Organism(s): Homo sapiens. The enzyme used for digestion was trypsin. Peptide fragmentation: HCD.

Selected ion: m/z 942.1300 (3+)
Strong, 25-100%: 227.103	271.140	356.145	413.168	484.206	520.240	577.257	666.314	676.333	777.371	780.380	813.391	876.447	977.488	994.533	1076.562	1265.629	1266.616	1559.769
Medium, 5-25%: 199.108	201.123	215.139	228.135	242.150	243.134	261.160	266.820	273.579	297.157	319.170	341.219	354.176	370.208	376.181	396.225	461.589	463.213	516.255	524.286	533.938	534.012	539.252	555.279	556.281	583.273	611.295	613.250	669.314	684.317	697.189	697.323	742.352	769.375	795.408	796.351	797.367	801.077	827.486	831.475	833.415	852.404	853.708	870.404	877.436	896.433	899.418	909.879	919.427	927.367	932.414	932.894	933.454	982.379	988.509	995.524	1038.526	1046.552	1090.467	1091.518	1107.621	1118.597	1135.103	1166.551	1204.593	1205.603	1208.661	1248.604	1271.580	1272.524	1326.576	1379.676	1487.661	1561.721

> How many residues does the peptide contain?
The peptide has 30 residues.

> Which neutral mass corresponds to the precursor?
2823.368 Da = 3 × (m/z − 1.00728).

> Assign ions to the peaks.
376.18 -> y4, 463.21 -> y5 +S, 520.24 -> y6 +G, 577.26 -> y7 +G, 676.33 -> y8 +V, 777.37 -> y9 +T, 876.45 -> y10 +V, 977.49 -> y11 +T, 1076.56 -> y12 +V, 1204.59 -> y14 +GA, 1559.77 -> y17 +PEE, 780.38 -> y17^2+, 271.14 -> b3 +NGV, 370.21 -> b4 +V, 556.28 -> b6 +DA, 742.35 -> b7 +W, 813.39 -> b8 +A, 870.40 -> b9 +G, 1166.55 -> b12 +PAQ, 1265.63 -> b13 +V, 539.25 -> b6-NH3, 796.35 -> b8-NH3, 852.40 -> b9-H2O, 1248.60 -> b13-NH3, 199.11 -> internal PE-CO, 201.12 -> internal VT, 227.10 -> internal PE, 228.14 -> internal QV, 297.16 -> internal PAQ, 354.18 -> internal GPAQ, 356.15 -> internal PEE, 396.23 -> internal PAQV, 413.17 -> internal PEEG, 484.21 -> internal PEEGA, 583.27 -> internal PEEGAV, 1205.60 -> y14 13C

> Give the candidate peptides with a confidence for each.
NGVVDAWAGPAQVPEEGAVTVTVGGSGGDK
Posterior probability: 99%
Not ruled out: none in contention

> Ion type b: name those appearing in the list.
b3, b4, b6, b7, b8, b9, b12 and b13.

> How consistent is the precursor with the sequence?
Calculation gives m/z 942.1298, hence an error of +0.2 ppm.